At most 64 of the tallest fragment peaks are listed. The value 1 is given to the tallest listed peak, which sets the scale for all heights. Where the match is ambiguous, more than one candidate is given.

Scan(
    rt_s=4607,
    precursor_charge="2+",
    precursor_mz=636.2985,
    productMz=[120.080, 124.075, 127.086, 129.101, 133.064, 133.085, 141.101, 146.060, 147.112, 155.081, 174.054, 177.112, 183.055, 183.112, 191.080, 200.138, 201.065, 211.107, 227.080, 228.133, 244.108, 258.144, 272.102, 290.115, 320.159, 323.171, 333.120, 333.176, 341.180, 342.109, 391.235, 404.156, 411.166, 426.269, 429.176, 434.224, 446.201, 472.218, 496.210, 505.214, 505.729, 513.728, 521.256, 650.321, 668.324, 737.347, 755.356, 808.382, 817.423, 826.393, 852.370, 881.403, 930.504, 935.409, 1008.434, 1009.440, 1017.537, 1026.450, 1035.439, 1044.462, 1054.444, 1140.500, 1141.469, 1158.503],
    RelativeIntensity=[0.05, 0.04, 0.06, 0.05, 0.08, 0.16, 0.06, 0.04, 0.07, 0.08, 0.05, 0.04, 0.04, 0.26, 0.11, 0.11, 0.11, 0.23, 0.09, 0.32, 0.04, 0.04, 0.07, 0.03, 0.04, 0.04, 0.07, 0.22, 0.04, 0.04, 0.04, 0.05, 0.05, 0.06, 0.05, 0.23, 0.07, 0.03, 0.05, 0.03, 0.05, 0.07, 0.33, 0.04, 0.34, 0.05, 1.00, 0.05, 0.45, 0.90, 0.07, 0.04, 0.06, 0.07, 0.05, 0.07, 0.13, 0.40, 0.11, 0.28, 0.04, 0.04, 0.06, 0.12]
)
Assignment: INW(diox)ASFSTGEK
Match confidence: medium, 75%
Runners-up: LNW(diox)ASFSTGEK (very low, 15%)
The sequence fits with Ile and with Leu.
Observed mass: 1270.582 Da
Matched peaks for the first candidate:
120.080	immonium F
129.101	y1-H2O
147.112	y1
200.138	a2
211.107	b2-NH3
228.133	b2
258.144	y2-H2O
290.115	int. W(diox)A
333.120	int. NW(diox)
333.176	y3
404.156	int. NW(diox)A
429.176	b3-NH3
434.224	y4
446.201	b3
513.728	y9-H2O++
521.256	y5
668.324	y6
737.347	y7-H2O
755.356	y7
808.382	y8-H2O
826.393	y8
1026.450	y9-H2O
1044.462	y9
1140.500	y10-H2O
1141.469	y10-NH3
1158.503	y10

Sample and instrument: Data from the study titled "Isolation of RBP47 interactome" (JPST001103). This sample is of Arabidopsis thaliana origin. Sample details: material: leaf; extract: anti-GFP immunoprecipitate, on-bead tryptic digest. The protease here was trypsin. Acquired on LTQ Orbitrap.